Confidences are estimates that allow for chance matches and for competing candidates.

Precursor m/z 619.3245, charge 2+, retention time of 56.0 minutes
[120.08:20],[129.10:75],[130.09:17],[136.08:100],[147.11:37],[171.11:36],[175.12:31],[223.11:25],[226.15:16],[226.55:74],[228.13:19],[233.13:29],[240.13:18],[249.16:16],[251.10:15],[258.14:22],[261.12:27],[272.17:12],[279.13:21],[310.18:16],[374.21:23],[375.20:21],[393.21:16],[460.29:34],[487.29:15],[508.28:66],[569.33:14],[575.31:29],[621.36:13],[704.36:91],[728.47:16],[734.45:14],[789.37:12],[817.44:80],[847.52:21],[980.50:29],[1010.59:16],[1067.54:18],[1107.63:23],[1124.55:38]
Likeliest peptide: LGSYIEDTALR (0.99)
Modifications: none
Intensity explained: 47%
Cleavages seen: 8 of 10
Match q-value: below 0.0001
From protein: Probable peptidoglycan glycosyltransferase FtsW (Ferpe_1895, H9UEK1)
Position in protein: 284-294
Protein's organism: Fervidobacterium pennivorans
Stretches of unproven order: T8-L10
Peak labels:
* 175.12 = y1
* 460.29 = y4
* 575.31 = y5
* 704.36 = y6
* 817.44 = y7
* 980.50 = y8
* 1067.54 = y9
* 1124.55 = y10
* 171.11 = b2
* 258.14 = b3
* 240.13 = b3-H2O
* 223.11 = internal SY-CO
* 251.10 = internal SY
* 136.08 = Y immonium

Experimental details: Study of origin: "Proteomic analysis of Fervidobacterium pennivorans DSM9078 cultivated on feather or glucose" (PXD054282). This one is from Fervidobacterium pennivorans DSM 9078. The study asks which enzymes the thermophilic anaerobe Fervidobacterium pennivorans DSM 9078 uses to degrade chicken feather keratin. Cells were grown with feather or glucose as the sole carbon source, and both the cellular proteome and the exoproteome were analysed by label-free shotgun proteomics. Conditions of this sample: strain: DSM 9078; genome: CP003260. The proteins had been digested by trypsin. Spectra were acquired on Orbitrap Exploris 480.